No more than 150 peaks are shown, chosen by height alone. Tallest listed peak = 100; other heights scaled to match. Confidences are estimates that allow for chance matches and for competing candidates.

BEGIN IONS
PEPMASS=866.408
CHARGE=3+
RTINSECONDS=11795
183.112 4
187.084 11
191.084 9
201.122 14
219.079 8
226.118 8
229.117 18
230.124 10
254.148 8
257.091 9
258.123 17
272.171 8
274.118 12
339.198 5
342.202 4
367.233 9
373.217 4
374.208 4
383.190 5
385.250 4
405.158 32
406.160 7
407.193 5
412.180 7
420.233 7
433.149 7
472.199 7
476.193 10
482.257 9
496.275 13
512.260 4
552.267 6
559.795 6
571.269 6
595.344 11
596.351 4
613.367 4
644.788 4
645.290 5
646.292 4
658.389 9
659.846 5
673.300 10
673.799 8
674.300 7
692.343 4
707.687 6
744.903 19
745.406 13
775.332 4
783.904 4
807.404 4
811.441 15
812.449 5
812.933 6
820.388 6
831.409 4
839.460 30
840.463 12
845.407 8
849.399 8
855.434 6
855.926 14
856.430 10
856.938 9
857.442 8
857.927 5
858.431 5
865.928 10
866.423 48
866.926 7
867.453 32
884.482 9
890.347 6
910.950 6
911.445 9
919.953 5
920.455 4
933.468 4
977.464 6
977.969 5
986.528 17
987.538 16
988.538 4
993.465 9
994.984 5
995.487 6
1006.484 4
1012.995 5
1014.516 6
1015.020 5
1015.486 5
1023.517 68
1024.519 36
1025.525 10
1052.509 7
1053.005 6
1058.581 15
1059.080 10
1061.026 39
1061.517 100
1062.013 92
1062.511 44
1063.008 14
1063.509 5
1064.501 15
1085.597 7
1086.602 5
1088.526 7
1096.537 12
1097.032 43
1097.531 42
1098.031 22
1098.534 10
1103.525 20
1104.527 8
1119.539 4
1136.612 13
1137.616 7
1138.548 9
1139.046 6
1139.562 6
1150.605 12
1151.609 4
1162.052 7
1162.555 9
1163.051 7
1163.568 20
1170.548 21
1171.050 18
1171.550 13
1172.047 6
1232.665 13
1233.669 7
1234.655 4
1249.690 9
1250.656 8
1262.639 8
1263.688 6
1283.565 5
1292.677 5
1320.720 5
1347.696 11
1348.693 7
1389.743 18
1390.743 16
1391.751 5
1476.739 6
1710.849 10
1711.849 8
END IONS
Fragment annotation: 272.171 is y2 | 385.250 is y3 | 613.367 is y5 | 839.460 is y7 | 420.233 is y7 2+ | 986.528 is y8 | 1085.597 is y9 | 1232.665 is y10 | 1347.696 is y11 | 1476.739 is y12 | 807.404 is y13 2+ | 1710.849 is y14 | 855.926 is y14 2+ | 919.953 is y15 2+ | 977.464 is y16 2+ | 1012.995 is y17 2+ | 1061.517 is y18 2+ | 1097.032 is y19 2+ | 1170.548 is y20 2+ | 258.123 is b2 | 405.158 is b3 | 476.193 is b4 | 910.950 is y15-H2O 2+ | 911.445 is y15-NH3 2+ | 1052.509 is y18-H2O 2+ | 1088.526 is y19-NH3 2+ | 1138.548 is y20-CH4SO 2+ | 342.202 is int EVL | 412.180 is int PADQ | 646.292 is int PADQPH | 406.160 is b3 isotope | 840.463 is y7 isotope | 856.430 is y14 2+ isotope | 856.938 is y14 2+ 2nd isotope | 857.442 is y14 2+ 3rd isotope | 920.455 is y15 2+ isotope | 977.969 is y16 2+ isotope | 987.538 is y8 isotope | 988.538 is y8 2nd isotope | 1053.005 is y18-H2O 2+ isotope | 1062.013 is y18 2+ isotope | 1062.511 is y18 2+ 2nd isotope | 1063.008 is y18 2+ 3rd isotope | 1086.602 is y9 isotope | 1097.531 is y19 2+ isotope | 1098.031 is y19 2+ 2nd isotope | 1098.534 is y19 2+ 3rd isotope | 1139.046 is y20-CH4SO 2+ isotope | 1171.050 is y20 2+ isotope | 1171.550 is y20 2+ 2nd isotope | 1172.047 is y20 2+ 3rd isotope | 1233.669 is y10 isotope | 1348.693 is y11 isotope | 1711.849 is y14 isotope
First choice: AWM[Oxidation]APADQPHEN[Deamidated]FVFPEEVLPR [98%]
Modified residues: oxidation on M3 and deamidation on N12; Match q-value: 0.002; Neutral mass: 2596.202 Da; Order not fixed by the main ion series: A1-W2, P16-E17, E18-V19, P21-R22

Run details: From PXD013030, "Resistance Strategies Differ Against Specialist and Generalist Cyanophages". Recorded for this sample: organism: Synechococcus; treatment: cyanophage infection. Cleaved with trypsin. MS/MS on Q Exactive, fragmentation by HCD.